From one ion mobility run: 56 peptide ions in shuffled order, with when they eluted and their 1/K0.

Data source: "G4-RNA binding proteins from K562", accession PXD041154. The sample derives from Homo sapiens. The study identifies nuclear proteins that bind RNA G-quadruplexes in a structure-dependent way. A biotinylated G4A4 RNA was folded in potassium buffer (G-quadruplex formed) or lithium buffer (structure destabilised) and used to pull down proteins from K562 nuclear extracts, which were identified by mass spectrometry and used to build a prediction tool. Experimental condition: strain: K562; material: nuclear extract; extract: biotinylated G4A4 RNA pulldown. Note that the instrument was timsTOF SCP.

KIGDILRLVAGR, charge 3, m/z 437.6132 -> 1/K0 0.761, RT 31.8 min
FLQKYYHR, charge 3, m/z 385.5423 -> 1/K0 0.681, RT 13.3 min
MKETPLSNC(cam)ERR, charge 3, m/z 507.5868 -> 1/K0 0.761, RT 9.5 min
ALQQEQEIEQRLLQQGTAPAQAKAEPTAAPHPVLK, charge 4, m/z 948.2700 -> 1/K0 1.121, RT 26.9 min
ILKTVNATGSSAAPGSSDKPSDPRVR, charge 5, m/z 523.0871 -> 1/K0 0.866, RT 12.8 min
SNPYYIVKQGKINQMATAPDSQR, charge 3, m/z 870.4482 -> 1/K0 1.045, RT 20.6 min
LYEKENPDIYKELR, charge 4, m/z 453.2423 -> 1/K0 0.792, RT 19.3 min
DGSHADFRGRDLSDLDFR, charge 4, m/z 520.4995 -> 1/K0 0.839, RT 23.2 min
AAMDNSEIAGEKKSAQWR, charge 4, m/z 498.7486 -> 1/K0 0.802, RT 15.3 min
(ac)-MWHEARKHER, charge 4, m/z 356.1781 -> 1/K0 0.649, RT 10.8 min
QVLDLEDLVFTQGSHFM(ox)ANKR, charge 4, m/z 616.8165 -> 1/K0 0.872, RT 35.5 min
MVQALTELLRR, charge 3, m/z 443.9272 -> 1/K0 0.750, RT 30.9 min
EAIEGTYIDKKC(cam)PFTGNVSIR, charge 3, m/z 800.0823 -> 1/K0 0.966, RT 23.4 min
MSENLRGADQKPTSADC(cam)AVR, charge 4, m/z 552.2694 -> 1/K0 0.853, RT 12.9 min
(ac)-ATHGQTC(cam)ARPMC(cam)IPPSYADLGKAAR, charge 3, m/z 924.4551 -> 1/K0 1.017, RT 22.1 min
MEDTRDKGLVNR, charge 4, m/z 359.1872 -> 1/K0 0.697, RT 9.5 min
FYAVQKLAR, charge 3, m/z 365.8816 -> 1/K0 0.739, RT 17.9 min
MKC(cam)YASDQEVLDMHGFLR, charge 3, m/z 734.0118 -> 1/K0 0.969, RT 28.3 min
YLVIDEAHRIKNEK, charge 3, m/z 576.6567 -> 1/K0 0.850, RT 17.3 min
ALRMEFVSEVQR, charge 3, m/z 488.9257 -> 1/K0 0.753, RT 24.1 min
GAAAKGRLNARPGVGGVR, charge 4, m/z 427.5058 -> 1/K0 0.784, RT 9.0 min
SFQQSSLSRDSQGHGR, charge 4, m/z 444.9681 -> 1/K0 0.731, RT 10.4 min
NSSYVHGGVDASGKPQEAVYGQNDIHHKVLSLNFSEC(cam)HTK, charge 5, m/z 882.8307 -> 1/K0 1.055, RT 20.6 min
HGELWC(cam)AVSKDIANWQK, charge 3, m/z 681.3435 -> 1/K0 0.962, RT 33.2 min
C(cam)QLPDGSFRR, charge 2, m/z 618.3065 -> 1/K0 0.916, RT 15.7 min
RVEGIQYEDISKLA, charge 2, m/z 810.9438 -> 1/K0 1.058, RT 27.0 min
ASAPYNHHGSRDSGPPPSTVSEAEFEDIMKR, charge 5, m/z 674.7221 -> 1/K0 0.967, RT 23.4 min
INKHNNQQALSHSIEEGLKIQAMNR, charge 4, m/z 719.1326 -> 1/K0 0.959, RT 22.2 min
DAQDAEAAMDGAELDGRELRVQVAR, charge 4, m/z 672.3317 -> 1/K0 0.918, RT 27.6 min
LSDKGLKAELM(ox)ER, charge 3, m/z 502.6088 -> 1/K0 0.821, RT 16.8 min
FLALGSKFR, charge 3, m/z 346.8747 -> 1/K0 0.718, RT 22.9 min
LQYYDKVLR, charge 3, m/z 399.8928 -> 1/K0 0.743, RT 19.3 min
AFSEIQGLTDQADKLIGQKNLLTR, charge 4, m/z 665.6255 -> 1/K0 0.927, RT 37.7 min
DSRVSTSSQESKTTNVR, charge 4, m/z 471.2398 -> 1/K0 0.756, RT 7.6 min
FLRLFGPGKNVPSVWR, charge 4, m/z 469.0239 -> 1/K0 0.818, RT 30.5 min
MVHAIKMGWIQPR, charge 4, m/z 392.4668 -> 1/K0 0.723, RT 22.6 min
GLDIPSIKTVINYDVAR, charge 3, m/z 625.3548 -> 1/K0 0.828, RT 35.3 min
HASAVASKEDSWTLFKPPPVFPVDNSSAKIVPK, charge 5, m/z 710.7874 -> 1/K0 1.004, RT 30.1 min
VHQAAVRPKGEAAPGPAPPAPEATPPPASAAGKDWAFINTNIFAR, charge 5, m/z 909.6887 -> 1/K0 1.157, RT 30.9 min
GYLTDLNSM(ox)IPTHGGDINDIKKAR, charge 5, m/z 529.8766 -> 1/K0 0.807, RT 23.9 min
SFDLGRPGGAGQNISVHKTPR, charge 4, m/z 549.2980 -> 1/K0 0.858, RT 16.3 min
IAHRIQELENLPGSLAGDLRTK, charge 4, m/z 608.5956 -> 1/K0 0.916, RT 29.1 min
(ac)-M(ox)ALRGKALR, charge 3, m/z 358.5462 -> 1/K0 0.677, RT 17.4 min
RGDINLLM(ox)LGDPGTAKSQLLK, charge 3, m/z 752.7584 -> 1/K0 1.006, RT 29.0 min
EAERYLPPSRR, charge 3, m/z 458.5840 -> 1/K0 0.738, RT 10.6 min
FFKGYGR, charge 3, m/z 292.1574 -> 1/K0 0.670, RT 14.6 min
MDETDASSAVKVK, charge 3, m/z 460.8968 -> 1/K0 0.788, RT 13.6 min
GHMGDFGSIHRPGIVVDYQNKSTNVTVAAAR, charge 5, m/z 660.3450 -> 1/K0 0.951, RT 22.3 min
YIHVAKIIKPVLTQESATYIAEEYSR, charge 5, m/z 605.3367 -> 1/K0 0.915, RT 29.9 min
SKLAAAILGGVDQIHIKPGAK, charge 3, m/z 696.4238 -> 1/K0 0.981, RT 28.0 min
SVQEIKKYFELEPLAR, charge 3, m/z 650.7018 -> 1/K0 0.922, RT 30.3 min
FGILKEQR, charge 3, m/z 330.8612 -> 1/K0 0.676, RT 16.6 min
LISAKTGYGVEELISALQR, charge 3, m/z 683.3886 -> 1/K0 0.871, RT 40.5 min
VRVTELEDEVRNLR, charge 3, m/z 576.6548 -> 1/K0 0.861, RT 26.5 min
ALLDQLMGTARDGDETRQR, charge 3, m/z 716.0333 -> 1/K0 0.946, RT 28.9 min
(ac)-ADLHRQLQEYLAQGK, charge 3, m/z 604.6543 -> 1/K0 0.828, RT 30.7 min